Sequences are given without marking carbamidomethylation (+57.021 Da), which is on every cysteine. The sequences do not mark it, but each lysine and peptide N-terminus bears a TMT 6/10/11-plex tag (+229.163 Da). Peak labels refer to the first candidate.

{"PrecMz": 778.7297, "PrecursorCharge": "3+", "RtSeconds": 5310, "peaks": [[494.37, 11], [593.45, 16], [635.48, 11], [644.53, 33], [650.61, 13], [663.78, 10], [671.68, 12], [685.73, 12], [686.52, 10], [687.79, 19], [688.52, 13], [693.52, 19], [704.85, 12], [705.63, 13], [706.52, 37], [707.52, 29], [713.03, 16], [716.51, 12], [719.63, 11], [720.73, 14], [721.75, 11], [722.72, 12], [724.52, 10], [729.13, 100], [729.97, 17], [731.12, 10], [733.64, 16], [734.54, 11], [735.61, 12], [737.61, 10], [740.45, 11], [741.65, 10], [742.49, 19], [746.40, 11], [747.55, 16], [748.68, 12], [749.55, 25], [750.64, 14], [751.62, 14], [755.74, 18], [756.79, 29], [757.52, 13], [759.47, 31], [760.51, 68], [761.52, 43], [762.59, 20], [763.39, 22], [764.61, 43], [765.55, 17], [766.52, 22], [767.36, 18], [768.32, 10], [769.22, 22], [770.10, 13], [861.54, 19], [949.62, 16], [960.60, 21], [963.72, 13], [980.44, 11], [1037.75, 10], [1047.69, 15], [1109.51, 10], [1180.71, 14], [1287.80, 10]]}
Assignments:
- 635.48: y5
- 763.39: y6
- 949.62: y7
- 1287.80: y10
- 644.53: y10++
- 737.61: y12++
- 719.63: b4
- 861.54: b6
- 960.60: b7
- 1047.69: b8
- 693.52: b11++
- 746.40: y6-NH3
Candidates:
1. ITCDAAVSPQLWQEMLSR (confidence 0.65)

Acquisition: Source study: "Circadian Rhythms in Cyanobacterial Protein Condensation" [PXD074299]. The analysed material came from Synechococcus elongatus PCC 7942 = FACHB-805. Sample details: strain: PCC 7942; time: dawn; extract: soluble supernatant fraction. Digestion protease: trypsin. The fragmentation method was CID, and the measurements were made on Orbitrap Fusion Lumos. Fragment masses are of low resolution, good to about 0.5 m/z.